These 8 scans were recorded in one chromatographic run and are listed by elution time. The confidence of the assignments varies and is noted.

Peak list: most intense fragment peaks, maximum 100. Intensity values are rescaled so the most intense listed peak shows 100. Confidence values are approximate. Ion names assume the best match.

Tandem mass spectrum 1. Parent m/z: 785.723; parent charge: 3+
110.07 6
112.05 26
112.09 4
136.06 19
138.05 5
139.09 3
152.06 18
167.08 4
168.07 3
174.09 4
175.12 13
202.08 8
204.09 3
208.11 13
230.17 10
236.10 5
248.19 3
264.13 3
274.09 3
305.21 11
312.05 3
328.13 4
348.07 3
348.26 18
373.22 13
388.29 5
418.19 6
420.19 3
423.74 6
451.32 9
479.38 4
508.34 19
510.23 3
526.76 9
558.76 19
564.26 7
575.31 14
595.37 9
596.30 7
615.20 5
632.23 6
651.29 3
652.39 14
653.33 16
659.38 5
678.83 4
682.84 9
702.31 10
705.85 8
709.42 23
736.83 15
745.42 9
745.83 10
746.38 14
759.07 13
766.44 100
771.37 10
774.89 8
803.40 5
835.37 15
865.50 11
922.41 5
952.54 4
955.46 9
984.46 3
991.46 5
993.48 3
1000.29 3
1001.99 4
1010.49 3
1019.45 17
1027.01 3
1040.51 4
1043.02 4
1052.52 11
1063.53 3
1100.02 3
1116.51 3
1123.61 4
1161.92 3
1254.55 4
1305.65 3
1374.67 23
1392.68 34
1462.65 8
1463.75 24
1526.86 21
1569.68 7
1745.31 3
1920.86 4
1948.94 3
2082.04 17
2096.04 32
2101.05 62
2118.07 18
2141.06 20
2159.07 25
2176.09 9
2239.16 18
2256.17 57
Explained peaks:
451.32: y1 +K(+304.21)
508.34: y2 +G
595.37: y3 +S
652.39: y4 +G
709.42: y5 +G
766.44: y6 +G
865.50: y7 +V
952.54: y8 +S
1123.61: y10 +GN
702.31: b11++
745.83: b12++ +S
659.38: b3-NH3
745.42: b4-H3PO4
373.22: b4-H3PO4++
423.74: b5-H3PO4++
564.26: b8-H2O++
596.30: b10-H3PO4++
1305.65: b11-H3PO4
653.33: b11-H3PO4++
1392.68: b12-H3PO4
736.83: b12-H2O++
746.38: b13-H3PO4++
774.89: b14-H3PO4++
803.40: b15-H3PO4++
202.08: GGS internal
112.09: imm R-NH3
305.21: whole tag
Possible identities:
1. (+304.21)-RTNS(+79.97)TGGSSGNSVGGGSGK(+304.21) (prob. 0.95)
Protein: ELKS/Rab6-interacting/CAST family member 1 (Erc1, Q811U3); Precursor neutral mass: 2354.147 Da

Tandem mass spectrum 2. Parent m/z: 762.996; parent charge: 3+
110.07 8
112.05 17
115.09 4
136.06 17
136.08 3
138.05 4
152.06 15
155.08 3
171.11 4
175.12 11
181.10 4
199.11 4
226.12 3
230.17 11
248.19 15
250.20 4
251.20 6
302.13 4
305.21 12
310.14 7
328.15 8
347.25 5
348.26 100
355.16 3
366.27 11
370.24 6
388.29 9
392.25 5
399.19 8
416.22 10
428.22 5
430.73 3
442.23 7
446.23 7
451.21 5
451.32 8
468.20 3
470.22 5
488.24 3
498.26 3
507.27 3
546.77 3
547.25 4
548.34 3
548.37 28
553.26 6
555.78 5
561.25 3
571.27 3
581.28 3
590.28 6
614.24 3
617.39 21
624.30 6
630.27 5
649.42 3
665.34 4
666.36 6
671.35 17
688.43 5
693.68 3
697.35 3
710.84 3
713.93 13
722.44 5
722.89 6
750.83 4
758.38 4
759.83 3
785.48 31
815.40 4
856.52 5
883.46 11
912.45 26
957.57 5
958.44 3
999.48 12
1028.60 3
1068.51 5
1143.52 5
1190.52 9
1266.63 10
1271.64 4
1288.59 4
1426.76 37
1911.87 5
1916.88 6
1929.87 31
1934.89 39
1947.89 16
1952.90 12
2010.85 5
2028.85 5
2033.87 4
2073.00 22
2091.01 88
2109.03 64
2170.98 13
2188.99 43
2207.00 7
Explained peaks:
175.12: y1 +R
416.22: y4 +PGS
671.35: y7 +PGT
758.38: y8 +S
815.40: y9 +G
912.45: y10 +P
999.48: y11 +S
392.25: b1 +(+304.21)-S
451.21: b5++
958.44: b6 +G
561.25: b7++ +Y
1068.51: y12-H3PO4
1288.59: y14-H3PO4
430.73: b6-H3PO4++
1190.52: b8-H3PO4
759.83: b12-H3PO4++
136.08: imm Y
305.21: whole tag
Possible identities:
1. (+304.21)-SGERS(+79.97)GYS(+79.97)SPGSPGTPGSR (prob. 0.50)
2. (+304.21)-SGERS(+79.97)GYSS(+79.97)PGSPGTPGSR (prob. 0.30)
3. (+304.21)-S(+79.97)GERSGYS(+79.97)SPGSPGTPGSR (prob. 0.05)
Too few site-determining ions to place the modification firmly.
Precursor neutral mass: 2285.966 Da

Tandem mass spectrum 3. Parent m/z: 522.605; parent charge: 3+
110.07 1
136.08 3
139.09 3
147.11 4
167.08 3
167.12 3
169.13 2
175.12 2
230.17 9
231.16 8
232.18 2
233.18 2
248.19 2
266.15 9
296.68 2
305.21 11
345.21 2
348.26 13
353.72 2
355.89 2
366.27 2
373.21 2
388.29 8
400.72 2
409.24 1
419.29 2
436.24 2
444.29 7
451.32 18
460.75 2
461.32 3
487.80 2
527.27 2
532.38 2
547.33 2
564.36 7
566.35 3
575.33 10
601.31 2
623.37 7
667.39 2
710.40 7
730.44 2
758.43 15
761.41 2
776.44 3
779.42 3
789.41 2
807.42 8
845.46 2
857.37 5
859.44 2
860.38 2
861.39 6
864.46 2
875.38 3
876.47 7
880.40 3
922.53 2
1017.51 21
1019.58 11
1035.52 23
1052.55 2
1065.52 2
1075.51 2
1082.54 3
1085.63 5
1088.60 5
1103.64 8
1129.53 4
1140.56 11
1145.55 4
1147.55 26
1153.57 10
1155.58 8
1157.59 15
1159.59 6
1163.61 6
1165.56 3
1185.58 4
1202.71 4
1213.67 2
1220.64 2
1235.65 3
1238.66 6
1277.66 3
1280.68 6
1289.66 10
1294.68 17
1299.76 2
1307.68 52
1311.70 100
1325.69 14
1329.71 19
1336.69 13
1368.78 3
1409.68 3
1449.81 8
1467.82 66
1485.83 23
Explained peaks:
451.32: y1 +K(+304.21)
566.35: y2 +D
623.37: y3 +G
710.40: y4 +S
461.32: b1 +(+304.21)-R
231.16: b1++
296.68: b2++ +M
345.21: b3++ +P
779.42: y5-H3PO4
876.47: y6-H3PO4
575.33: b2-NH3
758.43: b4-H3PO4
845.46: b5-H3PO4
1017.51: b7-H3PO4
564.36: a2
305.21: whole tag
Possible identities:
1. (+304.21)-RMPS(+79.97)SGDK(+304.21) (prob. 0.70)
2. (+304.21)-RMPSS(+79.97)GDK(+304.21) (prob. 0.20)
Too few site-determining ions to place the modification firmly.
Protein: Macrophage immunometabolism regulator (Macir, A6JR86); Precursor neutral mass: 1564.793 Da

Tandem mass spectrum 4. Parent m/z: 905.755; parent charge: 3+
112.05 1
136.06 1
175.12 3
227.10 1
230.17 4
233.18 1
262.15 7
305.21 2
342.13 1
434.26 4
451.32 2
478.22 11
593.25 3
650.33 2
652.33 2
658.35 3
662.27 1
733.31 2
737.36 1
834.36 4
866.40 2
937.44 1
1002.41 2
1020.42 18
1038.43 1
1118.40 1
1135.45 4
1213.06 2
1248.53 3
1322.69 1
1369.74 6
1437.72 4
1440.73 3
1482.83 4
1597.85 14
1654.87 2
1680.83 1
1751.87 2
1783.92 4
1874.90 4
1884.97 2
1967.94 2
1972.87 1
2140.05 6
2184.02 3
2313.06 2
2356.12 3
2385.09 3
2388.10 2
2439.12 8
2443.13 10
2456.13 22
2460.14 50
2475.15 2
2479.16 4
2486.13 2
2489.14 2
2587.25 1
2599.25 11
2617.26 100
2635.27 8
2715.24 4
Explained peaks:
175.12: y1 +R
262.15: y2 +S
478.22: y4 +SE
593.25: y5 +D
1118.40: y10
434.26: b1 +(+304.21)-E
650.33: b3 +SE
737.36: b4 +S
866.40: b5 +E
937.44: b6 +A
1369.74: b7 +K(+304.21)
1482.83: b8 +L
1597.85: b9 +D
1654.87: b10 +G
1783.92: b11 +E
1884.97: b12 +T
662.27: y6-H3PO4
733.31: y7-H3PO4
834.36: y8-H3PO4
1020.42: y10-H3PO4
1135.45: y11-H3PO4
1248.53: y12-H3PO4
1680.83: y13-H3PO4
1751.87: y14-H3PO4
1967.94: y16-H3PO4
2184.02: y18-H3PO4
2140.05: b15-H3PO4
2356.12: b17-H3PO4
2715.24: p
305.21: whole tag
Possible identities:
1. (+304.21)-ESESEAK(+304.21)LDGETAS(+79.97)DSESR (prob. 0.98)
Protein: Phosphatidate cytidylyltransferase 2 (Cds2, Q91XU8); Precursor neutral mass: 2714.243 Da

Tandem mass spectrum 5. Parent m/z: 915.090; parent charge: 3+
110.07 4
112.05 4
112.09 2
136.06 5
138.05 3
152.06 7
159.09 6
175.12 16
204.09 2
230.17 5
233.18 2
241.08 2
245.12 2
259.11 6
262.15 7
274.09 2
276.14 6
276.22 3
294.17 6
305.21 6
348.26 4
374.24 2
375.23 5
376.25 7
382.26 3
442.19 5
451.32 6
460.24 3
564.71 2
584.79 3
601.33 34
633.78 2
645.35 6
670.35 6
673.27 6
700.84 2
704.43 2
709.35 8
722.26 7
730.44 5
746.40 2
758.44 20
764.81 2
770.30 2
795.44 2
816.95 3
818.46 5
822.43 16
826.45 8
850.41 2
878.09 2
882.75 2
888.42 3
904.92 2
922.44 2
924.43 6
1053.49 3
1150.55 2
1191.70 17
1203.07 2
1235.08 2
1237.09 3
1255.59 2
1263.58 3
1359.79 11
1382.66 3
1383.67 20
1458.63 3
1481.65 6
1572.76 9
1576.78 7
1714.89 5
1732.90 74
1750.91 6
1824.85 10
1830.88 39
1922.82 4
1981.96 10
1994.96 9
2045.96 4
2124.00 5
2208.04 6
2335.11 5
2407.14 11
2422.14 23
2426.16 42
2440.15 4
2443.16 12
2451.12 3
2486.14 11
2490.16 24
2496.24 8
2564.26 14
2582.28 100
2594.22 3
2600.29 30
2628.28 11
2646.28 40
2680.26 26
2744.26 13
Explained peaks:
175.12: y1 +R
262.15: y2 +S
375.23: y3 +L
601.33: y5 +PE
924.43: y7 +RS(+79.97)
376.25: b1 +(+304.21)-A
709.35: b4 +M(+15.99)EG
822.43: b5 +I
245.12: y2-NH3
670.35: y6-H3PO4
826.45: y7-H3PO4
1382.66: y12-H3PO4
645.35: b4-CH4SO
758.44: b5-CH4SO
348.26: a1
112.09: imm R-NH3
305.21: whole tag
Possible identities:
1. (+304.21)-AM(+15.99)EGIPTQDSQPEDRS(+79.97)PELSR (prob. 0.90)
Protein: TRAF-type zinc finger domain-containing protein 1 (Trafd1, Q99MM4); Precursor neutral mass: 2742.248 Da

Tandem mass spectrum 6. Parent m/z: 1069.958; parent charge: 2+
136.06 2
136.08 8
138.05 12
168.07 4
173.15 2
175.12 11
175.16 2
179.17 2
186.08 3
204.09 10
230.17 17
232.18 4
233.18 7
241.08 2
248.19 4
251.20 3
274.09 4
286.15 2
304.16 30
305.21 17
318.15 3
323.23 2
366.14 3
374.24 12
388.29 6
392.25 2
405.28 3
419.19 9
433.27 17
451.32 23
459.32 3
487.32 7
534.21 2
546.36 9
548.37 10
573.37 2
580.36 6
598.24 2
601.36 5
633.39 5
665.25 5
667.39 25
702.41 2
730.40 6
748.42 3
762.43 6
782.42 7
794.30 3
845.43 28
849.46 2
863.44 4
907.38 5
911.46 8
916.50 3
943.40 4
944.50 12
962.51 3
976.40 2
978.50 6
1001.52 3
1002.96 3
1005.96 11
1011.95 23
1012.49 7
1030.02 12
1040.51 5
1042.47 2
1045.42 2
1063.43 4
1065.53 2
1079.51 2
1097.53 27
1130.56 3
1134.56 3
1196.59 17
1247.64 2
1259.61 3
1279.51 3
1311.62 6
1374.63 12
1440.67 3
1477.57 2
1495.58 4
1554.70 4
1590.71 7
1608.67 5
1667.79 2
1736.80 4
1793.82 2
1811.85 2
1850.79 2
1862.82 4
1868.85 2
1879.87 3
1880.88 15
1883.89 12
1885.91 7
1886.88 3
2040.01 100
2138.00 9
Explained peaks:
175.12: y1 +R
304.16: y2 +E
419.19: y3 +D
534.21: y4 +D
665.25: y5 +M
794.30: y6 +E
907.38: y7 +L
433.27: b1 +(+304.21)-Q
546.36: b2 +L
633.39: b3 +S
762.43: b4 +E
849.46: b5 +S
978.50: b6 +E
1065.53: b7 +S
286.15: y2-H2O
976.40: y8-H3PO4
1063.43: y9-H3PO4
1279.51: y11-H3PO4
1495.58: y13-H3PO4
1608.67: y14-H3PO4
1134.56: b8-H3PO4
1247.64: b9-H3PO4
405.28: a1
305.21: whole tag
Possible identities:
1. (+304.21)-QLSESESS(+79.97)LEMDDER (prob. 0.98)
Precursor neutral mass: 2137.901 Da

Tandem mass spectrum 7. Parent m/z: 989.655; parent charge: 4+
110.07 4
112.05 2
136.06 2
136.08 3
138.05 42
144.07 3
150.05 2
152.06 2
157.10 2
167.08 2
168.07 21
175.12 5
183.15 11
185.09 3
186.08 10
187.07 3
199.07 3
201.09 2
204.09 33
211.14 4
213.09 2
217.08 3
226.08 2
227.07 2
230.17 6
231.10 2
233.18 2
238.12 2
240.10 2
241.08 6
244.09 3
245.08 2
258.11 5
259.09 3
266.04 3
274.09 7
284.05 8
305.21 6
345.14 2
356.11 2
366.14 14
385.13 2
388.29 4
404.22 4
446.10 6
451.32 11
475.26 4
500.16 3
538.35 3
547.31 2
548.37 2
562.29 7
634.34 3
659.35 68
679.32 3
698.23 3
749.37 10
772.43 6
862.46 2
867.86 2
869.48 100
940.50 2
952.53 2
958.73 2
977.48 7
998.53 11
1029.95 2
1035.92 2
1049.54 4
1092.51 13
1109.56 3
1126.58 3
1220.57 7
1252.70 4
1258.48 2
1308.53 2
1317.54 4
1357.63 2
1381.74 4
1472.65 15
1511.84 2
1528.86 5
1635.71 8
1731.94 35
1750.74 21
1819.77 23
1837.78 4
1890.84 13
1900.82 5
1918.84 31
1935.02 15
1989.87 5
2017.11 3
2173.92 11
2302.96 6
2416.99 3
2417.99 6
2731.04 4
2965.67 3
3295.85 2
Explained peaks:
175.12: y1 +R
404.22: y4 +GAT
475.26: y5 +A
562.29: y6 +S
659.35: y7 +P
772.43: y8 +L
869.48: y9 +P
998.53: y10 +E
1126.58: y11 +Q
547.31: b2 +(+304.21)-NQ
634.34: b3 +S
749.37: b4 +D
862.46: b5 +L
977.48: b6 +D
1092.51: b7 +D
1220.57: b8 +Q
1357.63: b9 +H
679.32: b9++
1472.65: b10 +D
1635.71: b11 +Y
1750.74: b12 +D
1109.56: y11-NH3
1819.77: b13-H3PO4
1918.84: b14-H3PO4
1989.87: b15-H3PO4
1035.92: b15-NH3++
1258.48: b19-H3PO4++
157.10: PS-CO internal
167.08: PS-H2O internal
183.15: PL-CO internal
185.09: PS internal
199.07: DT-H2O internal
211.14: PL internal
217.08: DT internal
227.07: DE-H2O internal
240.10: QE-H2O internal
244.09: DQ internal
245.08: DE internal
258.11: QE internal
345.14: TDQ internal
110.07: imm H
136.08: imm Y
305.21: whole tag
Possible identities:
1. (+304.21)-NQSDLDDQHDYDS(+79.97)VAS(+79.97)DEDTDQEPLPSAGATR (prob. 0.80)
2. (+304.21)-NQSDLDDQHDYDSVAS(+79.97)DEDT(+79.97)DQEPLPSAGATR (prob. 0.10)
3. (+304.21)-NQSDLDDQHDYDS(+79.97)VASDEDT(+79.97)DQEPLPSAGATR (prob. 0.05)
Too few site-determining ions to place the modification firmly.
Protein: ARF GTPase-activating protein GIT1 (Git1, Q9Z272); Precursor neutral mass: 3954.591 Da

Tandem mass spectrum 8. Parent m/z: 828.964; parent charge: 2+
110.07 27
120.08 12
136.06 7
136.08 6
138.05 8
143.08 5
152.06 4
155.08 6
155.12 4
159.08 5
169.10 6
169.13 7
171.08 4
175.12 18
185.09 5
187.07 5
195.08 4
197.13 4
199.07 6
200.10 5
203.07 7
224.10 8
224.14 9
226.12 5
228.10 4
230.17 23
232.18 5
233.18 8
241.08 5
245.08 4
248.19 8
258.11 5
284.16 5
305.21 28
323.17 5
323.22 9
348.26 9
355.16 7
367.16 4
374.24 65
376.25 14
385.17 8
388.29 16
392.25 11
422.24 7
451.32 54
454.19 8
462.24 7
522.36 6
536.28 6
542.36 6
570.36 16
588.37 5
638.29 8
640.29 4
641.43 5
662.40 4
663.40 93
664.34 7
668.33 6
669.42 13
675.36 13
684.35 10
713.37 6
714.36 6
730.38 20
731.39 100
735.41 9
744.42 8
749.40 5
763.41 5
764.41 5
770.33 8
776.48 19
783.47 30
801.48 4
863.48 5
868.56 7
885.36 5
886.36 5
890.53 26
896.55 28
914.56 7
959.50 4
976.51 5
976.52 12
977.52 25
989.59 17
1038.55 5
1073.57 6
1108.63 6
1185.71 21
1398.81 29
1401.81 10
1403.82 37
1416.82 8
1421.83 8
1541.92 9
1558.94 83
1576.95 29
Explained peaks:
451.32: y1 +K(+304.21)
663.40: y3 +PD
776.48: y4 +L
890.53: y5 +N
989.59: y6 +V
1185.71: y8 +PV
668.33: b3 +(+304.21)-S(+79.97)PV
570.36: b3-H3PO4
669.42: b4-H3PO4
749.40: b4-H2O
783.47: b5-H3PO4
896.55: b6-H3PO4
976.52: b6-H2O
1073.57: b7-H2O
1108.63: b8-H3PO4
305.21: whole tag
Possible identities:
1. (+304.21)-S(+79.97)PVVNLPDK(+304.21) (prob. 0.99)
Precursor neutral mass: 1655.913 Da

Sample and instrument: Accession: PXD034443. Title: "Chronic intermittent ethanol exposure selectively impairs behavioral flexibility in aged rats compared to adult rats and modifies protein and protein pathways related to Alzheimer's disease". Organism of origin: Rattus norvegicus. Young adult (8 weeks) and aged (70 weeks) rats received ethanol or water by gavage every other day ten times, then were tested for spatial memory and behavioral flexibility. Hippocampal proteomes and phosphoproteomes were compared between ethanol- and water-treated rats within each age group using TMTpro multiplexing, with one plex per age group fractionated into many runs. Sample details: material: hippocampus; time: aged (70 weeks old at start); extract: phosphopeptide enrichment; tmt mix: ethanol gavage and water gavage rats; fraction: 11. For digestion, trypsin was used. Acquired on Q Exactive HF.